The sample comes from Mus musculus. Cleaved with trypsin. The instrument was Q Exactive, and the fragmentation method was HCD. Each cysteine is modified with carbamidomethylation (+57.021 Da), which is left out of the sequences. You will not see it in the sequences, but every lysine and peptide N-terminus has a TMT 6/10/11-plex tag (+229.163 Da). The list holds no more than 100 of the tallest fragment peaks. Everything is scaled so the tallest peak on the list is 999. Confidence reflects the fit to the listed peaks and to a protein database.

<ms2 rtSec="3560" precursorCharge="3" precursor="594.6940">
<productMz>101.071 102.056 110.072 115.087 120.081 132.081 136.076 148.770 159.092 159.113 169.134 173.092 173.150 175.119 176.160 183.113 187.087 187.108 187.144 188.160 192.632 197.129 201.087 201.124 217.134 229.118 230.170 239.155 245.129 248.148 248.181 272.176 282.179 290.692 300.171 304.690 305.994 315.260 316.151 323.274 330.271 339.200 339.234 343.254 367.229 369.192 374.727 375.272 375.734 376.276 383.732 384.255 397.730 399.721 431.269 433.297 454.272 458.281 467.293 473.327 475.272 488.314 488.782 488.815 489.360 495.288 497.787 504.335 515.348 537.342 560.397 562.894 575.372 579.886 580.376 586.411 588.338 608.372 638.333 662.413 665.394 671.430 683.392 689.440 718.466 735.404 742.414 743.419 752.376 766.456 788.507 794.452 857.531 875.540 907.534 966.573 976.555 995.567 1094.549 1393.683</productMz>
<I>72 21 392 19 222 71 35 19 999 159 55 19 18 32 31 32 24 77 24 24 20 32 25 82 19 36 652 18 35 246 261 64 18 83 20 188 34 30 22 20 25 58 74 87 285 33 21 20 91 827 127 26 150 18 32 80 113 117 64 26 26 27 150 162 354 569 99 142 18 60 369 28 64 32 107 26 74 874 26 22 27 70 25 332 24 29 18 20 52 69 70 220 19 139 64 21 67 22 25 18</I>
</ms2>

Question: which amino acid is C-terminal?
Lysine (K).

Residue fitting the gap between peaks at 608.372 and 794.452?
The gap comes to 186.080. The residue that fits is tryptophan (W), residue mass 186.079.

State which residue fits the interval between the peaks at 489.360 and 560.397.
The match is alanine (A): gap 71.037, residue mass 71.037.

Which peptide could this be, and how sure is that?
1. HQLWLSVEALK (prob. 99%)

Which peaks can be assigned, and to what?
101.071 = immonium Q | 102.056 = immonium E | 110.072 = immonium H | 159.092 = immonium W | 159.113 = int(SV-CO) | 173.092 = int(EA-CO) | 183.113 = int(LS-H2O) | 187.108 = int(SV) | 201.087 = int(EA) | 201.124 = int(LS) | 229.118 = int(VE) | 230.170 = intact tag | 248.148 = b2^2+ | 272.176 = int(LW-CO) | 300.171 = int(LW) | 304.690 = b3^2+ | 316.151 = int(SVE) | 339.234 = a1 | 367.229 = b1 | 376.276 = y1 | 397.730 = b4^2+ | 454.272 = b5^2+ | 467.293 = a2 | 488.782 = b6-H2O^2+ | 489.360 = y2 | 495.288 = b2 | 497.787 = b6^2+ | 560.397 = y3 | 580.376 = a3 | 608.372 = b3 | 671.430 = y4-H2O | 689.440 = y4 | 766.456 = a4 | 788.507 = y5 | 794.452 = b4 | 857.531 = y6-H2O | 875.540 = y6 | 907.534 = b5 | 976.555 = b6-H2O

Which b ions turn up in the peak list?
b1, b2, b3, b4, b5 and b6.

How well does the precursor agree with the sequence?
Theoretical m/z 594.6941; mass error -0.2 ppm.